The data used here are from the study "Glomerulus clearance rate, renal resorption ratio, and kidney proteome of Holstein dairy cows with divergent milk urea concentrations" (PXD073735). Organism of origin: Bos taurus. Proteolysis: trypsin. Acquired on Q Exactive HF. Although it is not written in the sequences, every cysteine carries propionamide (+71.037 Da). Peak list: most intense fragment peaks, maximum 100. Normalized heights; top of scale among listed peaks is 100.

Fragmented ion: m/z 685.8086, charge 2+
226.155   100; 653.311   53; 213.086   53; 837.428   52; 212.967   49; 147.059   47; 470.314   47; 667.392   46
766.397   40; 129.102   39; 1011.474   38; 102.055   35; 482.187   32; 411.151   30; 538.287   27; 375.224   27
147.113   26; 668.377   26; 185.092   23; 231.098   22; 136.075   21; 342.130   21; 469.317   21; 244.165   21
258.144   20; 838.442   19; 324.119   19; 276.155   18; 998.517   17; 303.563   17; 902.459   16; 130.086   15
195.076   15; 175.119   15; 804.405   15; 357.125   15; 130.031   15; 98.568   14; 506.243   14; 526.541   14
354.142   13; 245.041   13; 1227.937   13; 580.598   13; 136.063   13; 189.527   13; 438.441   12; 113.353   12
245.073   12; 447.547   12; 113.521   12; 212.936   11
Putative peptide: ETECAIDYVEK 99%
Elemental formula: C58H91N13O23S
Mass error: -3.3 ppm
Matched intensity: 40%
Bonds covered: 9 of 10
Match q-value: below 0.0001
From protein: 10-formyltetrahydrofolate dehydrogenase (ALDH1L1, E1BMG9)
Residues: 401-411
Taxon: Bos taurus
Precursor neutral mass: 1369.603 Da
Residues whose order the peaks leave open: E1-T2
Fragment assignments: 147.113 is y_1, 276.155 is y_2, 375.224 is y_3, 538.287 is y_4, 653.311 is y_5, 766.397 is y_6, 837.428 is y_7, 1011.474 is y_8, 506.243 is y_8++, 231.098 is b_2, 129.102 is y_1-H2O, 130.086 is y_1-NH3, 258.144 is y_2-H2O, 213.086 is b_2-H2O, 342.130 is b_3-H2O, 102.055 is a_1, 136.075 is immonium Y